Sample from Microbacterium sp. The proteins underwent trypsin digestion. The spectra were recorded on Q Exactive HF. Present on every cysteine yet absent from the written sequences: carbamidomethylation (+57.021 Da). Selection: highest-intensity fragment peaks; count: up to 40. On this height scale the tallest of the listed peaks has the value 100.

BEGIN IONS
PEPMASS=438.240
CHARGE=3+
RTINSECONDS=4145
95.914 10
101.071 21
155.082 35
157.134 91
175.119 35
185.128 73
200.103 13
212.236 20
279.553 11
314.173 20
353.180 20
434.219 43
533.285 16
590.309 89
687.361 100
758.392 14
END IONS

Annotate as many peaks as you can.
175.119 y1
434.219 y3
533.285 y4
590.309 y5
687.361 y6
758.392 y7
185.128 b2
314.173 b3
157.134 a2
155.082 int(PG)
200.103 int(QA)
101.071 imm Q

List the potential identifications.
{"ALELQAPGVMQR": "99%"}

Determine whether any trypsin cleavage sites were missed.
Missed cleavages: none.

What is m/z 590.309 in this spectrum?
m/z 590.309, ion y5, the last 5 residues (GVMQR), charge 1+.

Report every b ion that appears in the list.
b2 and b3.